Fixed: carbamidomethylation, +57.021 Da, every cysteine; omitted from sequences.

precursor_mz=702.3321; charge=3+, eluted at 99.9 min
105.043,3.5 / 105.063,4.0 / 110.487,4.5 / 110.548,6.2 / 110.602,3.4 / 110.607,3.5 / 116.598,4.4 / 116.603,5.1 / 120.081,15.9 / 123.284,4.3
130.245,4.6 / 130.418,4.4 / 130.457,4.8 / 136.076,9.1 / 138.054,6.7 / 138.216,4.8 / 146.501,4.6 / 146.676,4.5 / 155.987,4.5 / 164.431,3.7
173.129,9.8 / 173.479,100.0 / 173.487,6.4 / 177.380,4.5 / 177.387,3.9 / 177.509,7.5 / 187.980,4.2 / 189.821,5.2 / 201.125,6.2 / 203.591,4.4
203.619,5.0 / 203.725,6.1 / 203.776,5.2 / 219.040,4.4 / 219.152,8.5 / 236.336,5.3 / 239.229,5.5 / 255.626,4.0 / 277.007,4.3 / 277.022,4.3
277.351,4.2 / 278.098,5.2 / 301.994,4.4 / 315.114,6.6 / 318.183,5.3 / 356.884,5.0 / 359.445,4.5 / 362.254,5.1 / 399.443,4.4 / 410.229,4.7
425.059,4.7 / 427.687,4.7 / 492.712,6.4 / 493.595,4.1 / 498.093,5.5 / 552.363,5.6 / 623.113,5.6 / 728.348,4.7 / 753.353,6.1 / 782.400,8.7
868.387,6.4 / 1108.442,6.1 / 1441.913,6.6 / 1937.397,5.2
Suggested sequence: VAFVPGCPFYVDGTDTGFR - 0.60
Precursor neutral mass: 2103.974 Da
Peak identities: y7 753.353, y8 868.387, b3 318.183, immonium F 120.081, immonium Y 136.076

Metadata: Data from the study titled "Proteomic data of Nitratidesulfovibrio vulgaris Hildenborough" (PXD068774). Sample organism: Nitratidesulfovibrio vulgaris str. Hildenborough. Recorded for this sample: strain: Hildenborough DSM 644; material: whole cell pellet; treatment: no sulfamethoxazole; dose: 0 µM; medium: hydrogen, acetate, sulfate; time: day 31, late stationary phase; extract: tryptic digest of crude extract. The digestion used trypsin. The instrument in this experiment was Orbitrap Fusion; ions were fragmented by HCD.